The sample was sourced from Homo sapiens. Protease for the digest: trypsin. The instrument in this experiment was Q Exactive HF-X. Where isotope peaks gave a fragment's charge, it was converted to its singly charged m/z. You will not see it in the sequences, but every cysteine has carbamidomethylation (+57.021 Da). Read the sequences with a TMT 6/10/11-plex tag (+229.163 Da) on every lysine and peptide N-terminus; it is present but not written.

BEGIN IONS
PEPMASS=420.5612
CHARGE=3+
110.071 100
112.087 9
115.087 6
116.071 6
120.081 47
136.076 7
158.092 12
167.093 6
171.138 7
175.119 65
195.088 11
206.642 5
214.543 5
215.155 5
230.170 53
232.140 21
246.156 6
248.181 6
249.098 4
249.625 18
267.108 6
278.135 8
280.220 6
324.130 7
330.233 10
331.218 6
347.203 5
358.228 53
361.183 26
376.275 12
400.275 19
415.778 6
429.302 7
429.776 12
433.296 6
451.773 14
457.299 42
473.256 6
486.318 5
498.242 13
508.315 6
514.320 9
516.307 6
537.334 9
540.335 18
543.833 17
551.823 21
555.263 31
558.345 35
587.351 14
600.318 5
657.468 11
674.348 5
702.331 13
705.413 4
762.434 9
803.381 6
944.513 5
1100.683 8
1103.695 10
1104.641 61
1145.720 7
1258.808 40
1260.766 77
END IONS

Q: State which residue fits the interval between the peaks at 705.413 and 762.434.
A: The difference is 57.021, which corresponds to glycine (G), residue mass 57.021.

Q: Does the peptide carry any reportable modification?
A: Modifications to report: none.

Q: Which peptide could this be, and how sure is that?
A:
1. QVTFGHEGR | 99%

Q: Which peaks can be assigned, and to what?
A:
  175.119 y(1)
  232.140 y(2)
  361.183 y(3)
  498.242 y(4)
  249.625 y(4)++
  555.263 y(5)
  278.135 y(5)++
  702.331 y(6)
  803.381 y(7)
  358.228 b(1)
  457.299 b(2)
  558.345 b(3)
  705.413 b(4)
  762.434 b(5)
  158.092 y(1)-NH3
  540.335 b(3)-H2O
  330.233 a(1)
  429.302 a(2)
  167.093 internal-GH-CO
  195.088 internal-GH
  249.098 internal-HE-H2O
  267.108 internal-HE
  324.130 internal-GHE
  110.071 imm. H
  112.087 imm. R-NH3
  120.081 imm. F
  230.170 whole tag

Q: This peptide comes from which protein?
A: Leucine-rich repeats and immunoglobulin-like domains protein 1 (LRIG1, Q96JA1), residues 566 to 574.

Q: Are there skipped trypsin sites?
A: Count: 0.